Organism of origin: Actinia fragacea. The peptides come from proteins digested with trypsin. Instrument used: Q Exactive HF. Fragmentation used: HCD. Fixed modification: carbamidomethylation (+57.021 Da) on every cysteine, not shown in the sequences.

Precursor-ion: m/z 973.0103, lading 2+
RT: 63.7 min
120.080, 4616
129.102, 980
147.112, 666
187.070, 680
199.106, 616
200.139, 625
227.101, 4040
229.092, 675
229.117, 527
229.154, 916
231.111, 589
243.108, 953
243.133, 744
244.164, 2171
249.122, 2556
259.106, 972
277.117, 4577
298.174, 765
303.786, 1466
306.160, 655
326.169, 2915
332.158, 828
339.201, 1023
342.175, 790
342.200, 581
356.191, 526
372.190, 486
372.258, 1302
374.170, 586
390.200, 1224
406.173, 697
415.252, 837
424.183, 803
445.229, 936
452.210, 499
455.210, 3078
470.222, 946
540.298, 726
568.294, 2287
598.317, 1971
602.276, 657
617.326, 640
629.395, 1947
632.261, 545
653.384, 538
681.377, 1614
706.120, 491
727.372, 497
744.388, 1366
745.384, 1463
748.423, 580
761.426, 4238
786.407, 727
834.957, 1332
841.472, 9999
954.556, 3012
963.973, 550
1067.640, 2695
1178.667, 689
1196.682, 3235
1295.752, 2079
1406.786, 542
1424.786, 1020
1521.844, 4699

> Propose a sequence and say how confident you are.
EFFPEVELLPDGTVKPK, probable

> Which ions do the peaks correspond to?
y(1)+ = 147.11; y(2)+ = 244.16; y(3)+ = 372.26; y(6)+ = 629.40; y(8)+ = 841.47; y(9)+ = 954.56; y(10)+ = 1067.64; y(11)+ = 1196.68; y(12)+ = 1295.75; y(13)+ = 1424.79; y(14)+ = 1521.84; y(14)++ = 761.43; y(15)++ = 834.96; b(2)+ = 277.12; b(3)+ = 424.18; y(1)-H2O+ = 129.10; y(11)-H2O+ = 1178.67; y(13)-H2O+ = 1406.79; b(2)-H2O+ = 259.11; b(3)-H2O+ = 406.17; a(2)+ = 249.12; internal PE-CO = 199.11; internal PE = 227.10; internal EV = 229.12; internal EL = 243.13; internal PEV = 326.17; internal VEL = 342.20; internal FPE = 374.17; internal PEVE = 455.21; internal PDGTV = 470.22; internal PEVEL = 568.29; internal PDGTVK = 598.32; internal PEVELL = 681.38; imm(F) = 120.08

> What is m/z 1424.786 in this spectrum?
The ion y(13)+ gives the peak at m/z 1424.786; it corresponds to the last 13 residues (EVELLPDGTVKPK), charge 1+.

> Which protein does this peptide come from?
guanylate kinase (LOC116288068, A0A6P8H575, Actinia tenebrosa), residues 654 to 670.

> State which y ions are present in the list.
y1, y2, y3, y6, y8, y9, y10, y11, y12, y13, y14 and y15.

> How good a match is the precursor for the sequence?
That is an error of -9.4 ppm, since the calculated m/z is 973.0195.